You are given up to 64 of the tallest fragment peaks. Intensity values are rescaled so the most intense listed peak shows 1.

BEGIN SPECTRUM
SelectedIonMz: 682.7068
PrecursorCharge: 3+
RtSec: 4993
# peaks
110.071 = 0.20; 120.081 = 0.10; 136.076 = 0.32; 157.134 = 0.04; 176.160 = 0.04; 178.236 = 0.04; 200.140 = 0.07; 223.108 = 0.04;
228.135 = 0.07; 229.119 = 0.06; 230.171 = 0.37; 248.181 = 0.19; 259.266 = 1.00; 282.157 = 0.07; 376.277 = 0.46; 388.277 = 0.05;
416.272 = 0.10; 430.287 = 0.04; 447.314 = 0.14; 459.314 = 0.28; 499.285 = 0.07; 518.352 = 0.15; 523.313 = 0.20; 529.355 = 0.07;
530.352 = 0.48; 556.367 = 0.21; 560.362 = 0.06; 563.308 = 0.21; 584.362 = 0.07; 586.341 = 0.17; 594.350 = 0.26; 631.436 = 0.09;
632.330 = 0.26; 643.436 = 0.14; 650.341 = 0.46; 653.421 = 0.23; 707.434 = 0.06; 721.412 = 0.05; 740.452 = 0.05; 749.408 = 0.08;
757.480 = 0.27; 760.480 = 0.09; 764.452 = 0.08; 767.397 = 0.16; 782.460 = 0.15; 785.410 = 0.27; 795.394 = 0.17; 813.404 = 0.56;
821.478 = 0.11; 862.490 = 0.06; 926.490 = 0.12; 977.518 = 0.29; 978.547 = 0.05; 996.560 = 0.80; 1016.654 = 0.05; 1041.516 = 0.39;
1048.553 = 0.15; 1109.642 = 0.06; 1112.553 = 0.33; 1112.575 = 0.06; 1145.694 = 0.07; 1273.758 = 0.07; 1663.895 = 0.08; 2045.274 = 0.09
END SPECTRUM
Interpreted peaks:
376.277	y1
523.313	y2
594.350	y3
707.434	y4
821.478	y5
416.272	b2
563.308	b3
650.341	b4
813.404	b5
926.490	b6
1041.516	b7
1112.553	b8
459.314	y2-64
530.352	y3-64
643.436	y4-64
757.480	y5-64
586.341	b4-64
632.330	b4-18
749.408	b5-64
795.394	b5-18
862.490	b6-64
977.518	b7-64
1048.553	b8-64
388.277	a2
785.410	a5
136.076	imm(Y)
230.171	whole tag
Putative peptide: [TMT6plex]-SVM[Oxidation]SYIDAINLAM[Oxidation]K[TMT6plex], 99%
Modified residues: a TMT 6/10/11-plex tag on the N-terminus, oxidation on M3, oxidation on M13 and a TMT 6/10/11-plex tag on K14 | Elemental formula: C84[13C]8H154N18[15N]2O27S2 | Monoisotopic mass: 2045.0943 Da | Precursor mass error: +2.1 ppm | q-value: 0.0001 | Order not fixed by the main ion series: S1-V2

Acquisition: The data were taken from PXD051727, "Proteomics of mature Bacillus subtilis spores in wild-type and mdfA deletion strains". Sampled organism(s): Bacillus subtilis PY79. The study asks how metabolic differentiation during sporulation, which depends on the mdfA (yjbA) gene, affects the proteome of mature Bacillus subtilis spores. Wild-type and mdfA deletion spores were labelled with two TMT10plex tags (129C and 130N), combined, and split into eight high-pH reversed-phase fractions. Sample conditions: strain: PY79; material: mature spores; extract: high pH reversed-phase peptide fraction; fraction: 6. Proteins were proteolysed with trypsin. Mass spectrometer used: Orbitrap Fusion.